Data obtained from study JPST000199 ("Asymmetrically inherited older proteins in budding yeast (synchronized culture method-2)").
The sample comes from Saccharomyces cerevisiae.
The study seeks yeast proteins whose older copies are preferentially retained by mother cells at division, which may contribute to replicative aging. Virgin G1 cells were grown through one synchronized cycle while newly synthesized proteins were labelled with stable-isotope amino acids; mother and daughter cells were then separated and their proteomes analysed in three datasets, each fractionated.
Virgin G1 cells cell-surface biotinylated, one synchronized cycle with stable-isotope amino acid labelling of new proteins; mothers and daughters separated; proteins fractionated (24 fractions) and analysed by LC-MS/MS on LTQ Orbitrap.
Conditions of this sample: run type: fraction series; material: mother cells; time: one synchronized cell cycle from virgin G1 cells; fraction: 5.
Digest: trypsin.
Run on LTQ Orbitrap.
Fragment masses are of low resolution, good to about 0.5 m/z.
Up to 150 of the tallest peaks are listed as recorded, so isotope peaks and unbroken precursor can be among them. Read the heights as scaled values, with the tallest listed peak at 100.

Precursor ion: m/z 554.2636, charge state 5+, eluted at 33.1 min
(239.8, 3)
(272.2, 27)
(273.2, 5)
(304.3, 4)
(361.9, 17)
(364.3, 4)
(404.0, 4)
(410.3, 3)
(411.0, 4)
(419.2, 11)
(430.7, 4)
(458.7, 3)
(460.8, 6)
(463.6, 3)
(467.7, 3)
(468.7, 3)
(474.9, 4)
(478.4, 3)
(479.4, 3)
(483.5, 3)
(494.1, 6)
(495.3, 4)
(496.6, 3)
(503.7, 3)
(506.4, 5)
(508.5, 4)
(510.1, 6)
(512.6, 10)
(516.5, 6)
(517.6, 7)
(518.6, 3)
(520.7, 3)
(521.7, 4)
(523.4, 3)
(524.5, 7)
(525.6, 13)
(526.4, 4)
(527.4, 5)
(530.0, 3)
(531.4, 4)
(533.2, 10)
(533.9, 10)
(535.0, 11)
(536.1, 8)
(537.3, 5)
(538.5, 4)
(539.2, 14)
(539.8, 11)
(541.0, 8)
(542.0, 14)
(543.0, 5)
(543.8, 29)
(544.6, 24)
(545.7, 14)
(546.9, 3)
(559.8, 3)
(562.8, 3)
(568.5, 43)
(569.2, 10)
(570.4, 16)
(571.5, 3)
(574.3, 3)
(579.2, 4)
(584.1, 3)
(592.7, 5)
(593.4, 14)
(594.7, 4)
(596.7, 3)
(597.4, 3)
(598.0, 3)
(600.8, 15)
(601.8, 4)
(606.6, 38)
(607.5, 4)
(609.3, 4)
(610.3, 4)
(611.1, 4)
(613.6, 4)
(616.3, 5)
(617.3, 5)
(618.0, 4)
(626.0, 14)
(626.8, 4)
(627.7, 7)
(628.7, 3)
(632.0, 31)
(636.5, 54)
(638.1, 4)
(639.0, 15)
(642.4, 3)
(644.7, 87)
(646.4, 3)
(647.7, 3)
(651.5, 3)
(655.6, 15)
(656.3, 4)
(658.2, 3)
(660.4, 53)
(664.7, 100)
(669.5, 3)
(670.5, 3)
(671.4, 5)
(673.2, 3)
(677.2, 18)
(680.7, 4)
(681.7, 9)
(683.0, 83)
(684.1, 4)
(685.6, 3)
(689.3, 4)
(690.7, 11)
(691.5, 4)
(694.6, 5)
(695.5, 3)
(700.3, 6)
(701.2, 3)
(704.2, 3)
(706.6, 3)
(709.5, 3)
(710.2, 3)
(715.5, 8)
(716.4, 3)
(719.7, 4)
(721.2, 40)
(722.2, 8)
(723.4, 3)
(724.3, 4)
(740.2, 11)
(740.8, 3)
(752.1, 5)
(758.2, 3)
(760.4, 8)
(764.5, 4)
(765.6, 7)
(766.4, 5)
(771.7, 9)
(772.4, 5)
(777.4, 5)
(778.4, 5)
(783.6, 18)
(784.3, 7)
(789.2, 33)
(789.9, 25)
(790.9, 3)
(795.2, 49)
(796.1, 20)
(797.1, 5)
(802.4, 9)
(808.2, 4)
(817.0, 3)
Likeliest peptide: IIHNEDDNNSHVEDSQNHVNAIPR (99%)
PTMs: none
Formula: C113H175N39O43
Calculated monoisotopic mass: 2766.2706 Da
Error: +4.0 ppm
Source protein: F-box protein YLR352W (YLR352W, Q06479)
Position in protein: 601-624
Organism: Saccharomyces cerevisiae
Stretches of unproven order: I1-E5, N9-H11, D14-V19, N20-A21, P23-R24
Peak annotations: 272.2 y2, 570.4 y5, 626.0 y11 2+, 690.7 y12 2+, 740.2 y13 2+, 606.6 y16 3+, 683.0 y18 3+, 721.2 y19 3+, 361.9 b6 2+, 419.2 b7 2+, 795.2 b21 3+, 568.5 y15 3+ or y10 2+, 571.5 y5 isotope